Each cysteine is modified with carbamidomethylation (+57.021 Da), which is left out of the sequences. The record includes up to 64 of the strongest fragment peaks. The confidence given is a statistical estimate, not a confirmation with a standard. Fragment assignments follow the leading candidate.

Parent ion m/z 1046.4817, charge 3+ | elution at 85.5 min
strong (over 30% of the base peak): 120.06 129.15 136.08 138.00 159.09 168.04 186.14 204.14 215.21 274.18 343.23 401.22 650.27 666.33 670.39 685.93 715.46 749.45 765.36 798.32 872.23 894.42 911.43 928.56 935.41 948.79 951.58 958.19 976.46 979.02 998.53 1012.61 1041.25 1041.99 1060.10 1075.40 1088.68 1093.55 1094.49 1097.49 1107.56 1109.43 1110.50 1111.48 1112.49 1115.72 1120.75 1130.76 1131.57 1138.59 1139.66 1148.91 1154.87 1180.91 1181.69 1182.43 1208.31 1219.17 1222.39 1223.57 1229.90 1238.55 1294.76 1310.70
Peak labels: {"666.33": "y6", "765.36": "y7", "951.58": "y8", "1109.43": "y10", "1238.55": "y11", "1012.61": "y19++", "928.56": "b9", "1094.49": "b21++", "159.09": "imm W"}
Match: QSVGNEAEIWLGLNDMAAEGTWVDM[Oxidation]TGAR
P(correct): 60%
Alternative assignments: QSVGNEAEIWLGLNDM[Oxidation]AAEGTWVDMTGAR (confidence 30%)
Too few site-determining ions to place the modification firmly.
From protein: Tetranectin (CLEC3B, P05452)
Residues: 123-151
Species: Homo sapiens
Measured neutral mass: 3136.423 Da

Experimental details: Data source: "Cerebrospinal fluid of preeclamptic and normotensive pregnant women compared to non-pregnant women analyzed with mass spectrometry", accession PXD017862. The biological material was derived from Homo sapiens. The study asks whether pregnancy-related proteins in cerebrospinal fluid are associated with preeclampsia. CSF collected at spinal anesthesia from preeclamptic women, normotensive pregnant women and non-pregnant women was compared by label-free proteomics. The sample: material: cerebrospinal fluid; clinical group: preeclampsia. Digestion was done with trypsin. Instrument used: Orbitrap Fusion Lumos. Fragment tolerance: 0.5 m/z.